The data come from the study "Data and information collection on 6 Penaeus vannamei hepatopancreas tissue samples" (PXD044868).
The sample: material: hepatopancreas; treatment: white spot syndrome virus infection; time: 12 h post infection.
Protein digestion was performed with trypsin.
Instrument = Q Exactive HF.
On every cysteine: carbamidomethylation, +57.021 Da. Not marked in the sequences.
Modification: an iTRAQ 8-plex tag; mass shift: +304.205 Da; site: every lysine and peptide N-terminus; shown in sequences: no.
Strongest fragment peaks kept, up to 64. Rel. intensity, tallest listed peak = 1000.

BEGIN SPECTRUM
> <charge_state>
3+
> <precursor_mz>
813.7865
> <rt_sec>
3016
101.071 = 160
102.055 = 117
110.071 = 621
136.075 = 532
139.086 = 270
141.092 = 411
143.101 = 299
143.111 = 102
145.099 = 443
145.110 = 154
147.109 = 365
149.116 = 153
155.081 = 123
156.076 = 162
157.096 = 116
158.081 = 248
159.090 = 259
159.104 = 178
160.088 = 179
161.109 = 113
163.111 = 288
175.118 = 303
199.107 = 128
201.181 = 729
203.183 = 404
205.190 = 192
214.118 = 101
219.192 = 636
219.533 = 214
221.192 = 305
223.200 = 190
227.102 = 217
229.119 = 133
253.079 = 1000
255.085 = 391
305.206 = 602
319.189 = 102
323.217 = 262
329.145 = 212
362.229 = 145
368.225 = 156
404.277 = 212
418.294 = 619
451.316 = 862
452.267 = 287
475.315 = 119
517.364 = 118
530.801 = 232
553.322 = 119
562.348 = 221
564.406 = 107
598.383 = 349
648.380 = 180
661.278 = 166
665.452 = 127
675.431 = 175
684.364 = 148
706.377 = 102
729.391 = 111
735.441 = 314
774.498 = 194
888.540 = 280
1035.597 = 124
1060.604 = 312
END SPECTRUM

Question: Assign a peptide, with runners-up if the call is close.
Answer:
1) LGSIVNFSQEPEVHFK (prob. 0.99)

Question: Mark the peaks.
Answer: [(451.316, "y1"), (598.383, "y2"), (735.441, "y3"), (368.225, "y3++"), (1060.604, "y6"), (530.801, "y6++"), (418.294, "b1"), (475.315, "b2"), (562.348, "b3"), (675.431, "b4"), (774.498, "b5"), (888.540, "b6"), (101.071, "immonium Q"), (102.055, "immonium E"), (110.071, "immonium H")]

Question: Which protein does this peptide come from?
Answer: Clathrin heavy chain (A0A1B1LJC9), residues 722 to 737; number of other genes with the same peptide: 1.

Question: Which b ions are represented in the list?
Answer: b1, b2, b3, b4, b5 and b6.